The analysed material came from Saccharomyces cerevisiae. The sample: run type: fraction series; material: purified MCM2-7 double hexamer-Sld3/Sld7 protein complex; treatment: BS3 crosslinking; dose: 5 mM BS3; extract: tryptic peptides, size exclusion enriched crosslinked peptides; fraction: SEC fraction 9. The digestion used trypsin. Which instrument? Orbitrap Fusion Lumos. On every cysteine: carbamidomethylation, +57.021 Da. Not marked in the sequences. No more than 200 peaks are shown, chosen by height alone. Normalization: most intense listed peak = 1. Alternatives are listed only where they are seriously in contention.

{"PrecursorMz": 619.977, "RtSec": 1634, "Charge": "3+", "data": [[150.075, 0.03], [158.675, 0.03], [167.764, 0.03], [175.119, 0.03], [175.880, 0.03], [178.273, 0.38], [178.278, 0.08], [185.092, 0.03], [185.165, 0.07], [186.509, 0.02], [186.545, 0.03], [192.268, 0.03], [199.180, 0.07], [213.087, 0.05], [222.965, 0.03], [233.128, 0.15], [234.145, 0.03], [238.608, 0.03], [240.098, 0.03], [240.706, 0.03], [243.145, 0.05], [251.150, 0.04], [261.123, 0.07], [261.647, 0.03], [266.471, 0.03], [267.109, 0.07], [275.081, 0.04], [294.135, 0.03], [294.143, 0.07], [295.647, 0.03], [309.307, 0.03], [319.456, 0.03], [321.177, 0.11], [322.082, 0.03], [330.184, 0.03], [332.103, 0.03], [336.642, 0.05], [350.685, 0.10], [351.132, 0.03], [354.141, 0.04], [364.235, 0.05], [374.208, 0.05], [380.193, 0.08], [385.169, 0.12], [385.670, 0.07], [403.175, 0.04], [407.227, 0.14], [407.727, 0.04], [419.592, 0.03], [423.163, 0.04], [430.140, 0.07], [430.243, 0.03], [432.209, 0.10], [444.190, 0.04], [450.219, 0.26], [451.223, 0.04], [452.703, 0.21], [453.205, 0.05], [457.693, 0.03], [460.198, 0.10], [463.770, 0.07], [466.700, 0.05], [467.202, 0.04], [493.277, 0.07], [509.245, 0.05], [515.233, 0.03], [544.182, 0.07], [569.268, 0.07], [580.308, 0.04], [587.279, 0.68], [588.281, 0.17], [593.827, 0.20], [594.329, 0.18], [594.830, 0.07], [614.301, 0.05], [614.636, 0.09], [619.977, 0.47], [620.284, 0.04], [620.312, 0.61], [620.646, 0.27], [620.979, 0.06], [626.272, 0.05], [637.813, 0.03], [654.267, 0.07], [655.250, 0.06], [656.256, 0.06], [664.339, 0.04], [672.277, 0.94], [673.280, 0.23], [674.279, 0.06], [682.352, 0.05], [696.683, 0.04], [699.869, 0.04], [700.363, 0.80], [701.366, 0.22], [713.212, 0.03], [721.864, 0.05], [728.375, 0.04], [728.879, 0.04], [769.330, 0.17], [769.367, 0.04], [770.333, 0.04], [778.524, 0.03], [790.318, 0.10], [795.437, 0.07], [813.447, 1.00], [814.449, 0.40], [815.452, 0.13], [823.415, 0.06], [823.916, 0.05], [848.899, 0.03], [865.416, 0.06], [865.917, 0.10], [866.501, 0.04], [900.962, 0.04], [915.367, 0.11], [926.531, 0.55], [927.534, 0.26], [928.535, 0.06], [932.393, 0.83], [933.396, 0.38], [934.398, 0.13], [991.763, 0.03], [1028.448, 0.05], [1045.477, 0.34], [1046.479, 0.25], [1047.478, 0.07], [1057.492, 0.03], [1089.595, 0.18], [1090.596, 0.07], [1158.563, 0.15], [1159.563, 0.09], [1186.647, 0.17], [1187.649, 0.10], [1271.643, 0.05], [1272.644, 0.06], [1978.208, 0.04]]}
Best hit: KNCGPDPYIIIHESSK, probability 0.99
Modifications: only the fixed ones; Molecular formula: C81H128N22O26S; Calculated monoisotopic mass: 1856.9091 Da; Bond coverage: 13 of 15; Protein: Minichromosome maintenance protein 5 (MCM5, P29496); Location: 234-249; Organism: Saccharomyces cerevisiae
Peak annotations:
m/z 234.145: y2
m/z 321.177: y3
m/z 450.219: y4
m/z 587.279: y5
m/z 294.143: y5^2
m/z 700.363: y6
m/z 350.685: y6^2
m/z 813.447: y7
m/z 407.227: y7^2
m/z 926.531: y8
m/z 463.770: y8^2
m/z 1089.595: y9
m/z 1186.647: y10
m/z 593.827: y10^2
m/z 699.869: y12^2
m/z 728.375: y13^2
m/z 865.416: y15^2
m/z 243.145: b2
m/z 403.175: b3
m/z 460.198: b4
m/z 672.277: b6
m/z 336.642: b6^2
m/z 769.330: b7
m/z 385.169: b7^2
m/z 932.393: b8
m/z 466.700: b8^2
m/z 1045.477: b9
m/z 1158.563: b10
m/z 1271.643: b11
m/z 432.209: y4-H2O
m/z 569.268: y5-H2O
m/z 682.352: y6-H2O
m/z 795.437: y7-H2O
m/z 654.267: b6-H2O
m/z 655.250: b6-NH3
m/z 915.367: b8-NH3
m/z 457.693: b8-H2O^2
m/z 1028.448: b9-NH3
m/z 614.301: p-NH3^3
m/z 619.977: p^3
m/z 185.092: PD-CO internal
m/z 213.087: PD internal
m/z 233.128: PY-CO internal
m/z 251.150: IH internal
m/z 261.123: PY internal
m/z 267.109: HE internal
m/z 275.081: NC internal
m/z 332.103: NCG internal
m/z 354.141: HES internal
m/z 364.235: IIH internal
m/z 374.208: PYI internal
m/z 380.193: IHE internal
m/z 430.140: CGPD internal
m/z 493.277: IIHE internal
m/z 385.670: b7^2 13C
m/z 407.727: y7^2 13C
m/z 451.223: y4 13C
m/z 467.202: b8^2 13C
m/z 588.281: y5 13C
m/z 594.329: y10^2 13C
m/z 594.830: y10^2 13C2
m/z 614.636: p-NH3^3 13C
m/z 620.312: p^3 13C
m/z 620.646: p^3 13C2
m/z 620.979: p^3 13C3
m/z 673.280: b6 13C
m/z 674.279: b6 13C2
m/z 701.366: y6 13C
m/z 728.879: y13^2 13C
m/z 770.333: b7 13C
m/z 814.449: y7 13C
m/z 815.452: y7 13C2
m/z 865.917: y15^2 13C
m/z 927.534: y8 13C
m/z 928.535: y8 13C2
m/z 933.396: b8 13C
m/z 934.398: b8 13C2
m/z 1046.479: b9 13C
m/z 1047.478: b9 13C2
m/z 1090.596: y9 13C
m/z 1159.563: b10 13C
m/z 1187.649: y10 13C
m/z 1272.644: b11 13C